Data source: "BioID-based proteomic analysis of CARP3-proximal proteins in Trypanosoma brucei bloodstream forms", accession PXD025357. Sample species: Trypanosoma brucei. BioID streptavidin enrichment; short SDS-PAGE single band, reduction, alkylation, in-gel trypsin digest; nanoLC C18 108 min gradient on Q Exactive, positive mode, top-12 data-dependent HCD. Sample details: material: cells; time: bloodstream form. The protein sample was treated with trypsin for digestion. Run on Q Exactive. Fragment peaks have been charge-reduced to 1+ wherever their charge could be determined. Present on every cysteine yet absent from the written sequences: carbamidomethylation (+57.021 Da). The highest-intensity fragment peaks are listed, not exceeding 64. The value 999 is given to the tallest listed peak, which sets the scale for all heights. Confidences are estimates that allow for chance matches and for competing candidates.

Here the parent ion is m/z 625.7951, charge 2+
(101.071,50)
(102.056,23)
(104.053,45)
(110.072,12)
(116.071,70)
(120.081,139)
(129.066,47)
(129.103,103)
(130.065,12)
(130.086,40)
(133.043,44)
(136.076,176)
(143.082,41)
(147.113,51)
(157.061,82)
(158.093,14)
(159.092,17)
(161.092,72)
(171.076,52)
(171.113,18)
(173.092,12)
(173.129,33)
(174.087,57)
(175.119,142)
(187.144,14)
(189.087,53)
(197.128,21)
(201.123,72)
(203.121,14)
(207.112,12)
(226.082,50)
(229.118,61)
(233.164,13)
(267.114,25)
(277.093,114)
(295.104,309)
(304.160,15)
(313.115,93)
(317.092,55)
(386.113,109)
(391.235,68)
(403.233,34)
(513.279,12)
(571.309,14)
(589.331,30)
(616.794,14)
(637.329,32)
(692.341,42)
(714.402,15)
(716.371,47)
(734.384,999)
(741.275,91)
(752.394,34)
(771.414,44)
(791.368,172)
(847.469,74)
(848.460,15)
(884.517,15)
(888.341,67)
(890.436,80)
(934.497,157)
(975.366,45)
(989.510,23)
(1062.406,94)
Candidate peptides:
#1 [Formyl]-QCSLPSFVER, probability 0.90
Molecular formula: C53H83N15O18S | Mass error: -0.4 ppm | Explained intensity: 49% | Bonds covered: 8 of 9 | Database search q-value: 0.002 | Protein match: Acetyl-CoA carboxylase, putative (Tb08.10K10.720, Q57YR7) | Residues: 937-946 | Protein's organism: Trypanosoma brucei | Measured neutral mass: 1249.576 Da | Stretches of unproven order: S6-F7
Fragment matches:
734.384  y6
934.497  y8
175.119  y1
120.081  immonium F
386.113  b3-H2O
157.061  b1
847.469  y7
201.123  int(SL)
229.118  int(VE)
317.092  b2
101.071  immonium Q
129.066  a1
716.371  y6-H2O
133.043  immonium C(cam)
403.233  y3
173.129  int(SL-CO)
637.329  y5
102.056  immonium E
304.160  y2
616.794  precursor-H2O²⁺
158.093  y1-NH3